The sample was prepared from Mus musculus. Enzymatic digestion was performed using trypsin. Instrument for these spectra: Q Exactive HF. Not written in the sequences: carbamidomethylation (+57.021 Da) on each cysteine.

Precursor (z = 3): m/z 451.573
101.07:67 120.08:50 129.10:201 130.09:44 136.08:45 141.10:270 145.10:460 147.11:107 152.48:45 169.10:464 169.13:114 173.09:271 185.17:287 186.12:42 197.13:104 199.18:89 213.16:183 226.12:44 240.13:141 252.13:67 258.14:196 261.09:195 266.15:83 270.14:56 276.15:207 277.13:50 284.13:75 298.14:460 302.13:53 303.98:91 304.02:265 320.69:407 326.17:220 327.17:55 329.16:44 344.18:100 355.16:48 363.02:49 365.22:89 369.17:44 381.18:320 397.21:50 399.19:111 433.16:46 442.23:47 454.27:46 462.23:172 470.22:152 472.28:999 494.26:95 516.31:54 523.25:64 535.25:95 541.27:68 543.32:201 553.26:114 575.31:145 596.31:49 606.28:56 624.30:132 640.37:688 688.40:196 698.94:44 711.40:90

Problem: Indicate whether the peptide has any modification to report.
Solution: No.

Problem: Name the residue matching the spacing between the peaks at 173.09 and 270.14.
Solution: The match is proline (P): gap 97.05, residue mass 97.05.

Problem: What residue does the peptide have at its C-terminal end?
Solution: Lysine, K.

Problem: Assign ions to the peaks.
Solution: 147.11 [y_1 +K], 276.15 [y_2 +E], 472.28 [y_4 +PV], 543.32 [y_5 +A], 640.37 [y_6 +P], 320.69 [y_6²⁺], 711.40 [y_7 +A], 173.09 [b_2 +TA], 270.14 [b_3 +P], 470.22 [b_5 +AE], 129.10 [y_1-H2O], 130.09 [y_1-NH3], 258.14 [y_2-H2O], 454.27 [y_4-H2O], 252.13 [b_3-H2O], 553.26 [b_6-H2O], 624.30 [b_7-H2O], 145.10 [a_2], 442.23 [a_5], 141.10 [int. AP-CO], 169.10 [int. AP], 169.13 [int. PV-CO], 197.13 [int. PV], 240.13 [int. APA], 266.15 [int. PAP], 284.13 [int. AET-H2O], 298.14 [int. PAE], 302.13 [int. AET], 326.17 [int. PVE], 365.22 [int. PAPV], 369.17 [int. APAE], 397.21 [int. APVE], 399.19 [int. PAET], 494.26 [int. PAPVE]

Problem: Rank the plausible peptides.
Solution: TAPAETAAPAPVEK
Confidence in the match: firm

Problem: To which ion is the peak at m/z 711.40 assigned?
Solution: At m/z 711.40 the ion is y_7, which denotes the last 7 residues (APAPVEK), charge 1+.

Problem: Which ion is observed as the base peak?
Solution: Peak m/z 472.28 -> y_4: the last 4 residues (PVEK), charge 1+.